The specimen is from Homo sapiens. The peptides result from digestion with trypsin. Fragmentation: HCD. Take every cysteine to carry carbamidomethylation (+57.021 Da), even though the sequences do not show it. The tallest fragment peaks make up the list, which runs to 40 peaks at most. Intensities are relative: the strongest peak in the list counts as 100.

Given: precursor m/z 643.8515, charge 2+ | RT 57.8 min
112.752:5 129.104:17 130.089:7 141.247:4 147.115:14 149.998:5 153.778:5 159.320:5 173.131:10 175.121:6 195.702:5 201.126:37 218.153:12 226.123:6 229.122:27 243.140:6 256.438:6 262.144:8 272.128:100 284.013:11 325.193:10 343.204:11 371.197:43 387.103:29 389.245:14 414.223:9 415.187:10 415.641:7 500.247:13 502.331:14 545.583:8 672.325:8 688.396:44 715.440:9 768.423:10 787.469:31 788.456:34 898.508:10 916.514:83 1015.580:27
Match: [+43.0058]-DLVEVADILEK [almost certain]
Mods: carbamylation on the N-terminus
Elemental formula: C56H95N13O21
Monoisotopic mass: 1285.6765 Da
Error: +9.2 ppm
Share of listed intensity explained: 71%
Backbone bonds with an ion: 7 of 10
Source protein: GrpE protein homolog 2, mitochondrial (GRPEL2, Q8TAA5)
Residues: 112-122
Species: Homo sapiens
Measured neutral mass: 1285.688 Da
Ion assignments: {"129.10": "y1-H2O", "130.09": "y1-NH3", "147.12": "y1", "201.13": "internal VE-CO", "229.12": "internal VE", "243.14": "internal LE", "272.13": "b2", "343.20": "a3", "371.20": "b3", "389.25": "y3", "415.19": "internal EVAD", "500.25": "b4", "502.33": "y4", "688.40": "y6", "787.47": "y7", "898.51": "y8-H2O", "916.51": "y8", "1015.58": "y9"}